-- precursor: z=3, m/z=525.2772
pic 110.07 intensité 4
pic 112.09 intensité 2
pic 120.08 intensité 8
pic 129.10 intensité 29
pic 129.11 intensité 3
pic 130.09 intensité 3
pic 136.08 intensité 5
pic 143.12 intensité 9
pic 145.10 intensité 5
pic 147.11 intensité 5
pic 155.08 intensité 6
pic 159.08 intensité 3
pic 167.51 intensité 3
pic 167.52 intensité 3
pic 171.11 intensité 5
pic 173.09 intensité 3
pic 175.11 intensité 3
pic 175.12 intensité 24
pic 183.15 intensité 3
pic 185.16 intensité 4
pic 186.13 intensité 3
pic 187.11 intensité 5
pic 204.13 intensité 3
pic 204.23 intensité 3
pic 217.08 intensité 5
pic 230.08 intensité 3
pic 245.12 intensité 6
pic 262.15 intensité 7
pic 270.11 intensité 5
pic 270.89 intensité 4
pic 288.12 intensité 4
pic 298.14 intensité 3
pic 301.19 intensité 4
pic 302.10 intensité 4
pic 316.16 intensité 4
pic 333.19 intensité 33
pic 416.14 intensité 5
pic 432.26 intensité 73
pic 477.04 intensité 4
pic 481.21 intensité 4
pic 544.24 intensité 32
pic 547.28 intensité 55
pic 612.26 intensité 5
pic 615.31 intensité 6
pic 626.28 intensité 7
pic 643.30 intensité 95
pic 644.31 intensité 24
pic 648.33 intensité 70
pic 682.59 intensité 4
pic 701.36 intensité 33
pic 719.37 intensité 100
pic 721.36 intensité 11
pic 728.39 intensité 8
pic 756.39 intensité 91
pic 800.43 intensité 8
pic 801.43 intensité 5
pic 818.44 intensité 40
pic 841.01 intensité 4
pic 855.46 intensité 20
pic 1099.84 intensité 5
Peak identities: 112.09 is imm(R-NH3); 143.12 is internal-VA-CO; 145.10 is internal-AT-CO; 155.08 is internal-AT-H2O; 159.08 is internal-AS; 171.11 is internal-VA; 173.09 is internal-AT; 175.12 is y1; 217.08 is internal-TD; 230.08 is internal-ND; 245.12 is y2-NH3; 262.15 is y2; 270.11 is internal-ATD-H2O; 288.12 is internal-ATD; 302.10 is internal-DAD; 333.19 is y3; 416.14 is internal-NDAD; 432.26 is y4; 544.24 is b5; 547.28 is y5; 615.31 is a6; 626.28 is b6-NH3; 643.30 is b6; 648.33 is y6; 701.36 is y7-H2O; 719.37 is y7; 756.39 is b7; 818.44 is y8; 855.46 is b8
Best candidate: KNDADVLVATDVASR (confident, 99%)
Chemical formula: C65H112N20O25 | Precursor error: -0.6 ppm | Explained intensity: 80% | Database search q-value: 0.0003 | From protein: DEAD-box ATP-dependent RNA helicase RhpA (rhpA, O25029) | Protein's organism: Helicobacter pylori | Measured neutral mass: 1572.810 Da

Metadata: Conditions of this sample: organism: Helicobacter pylori. Proteolysis: trypsin.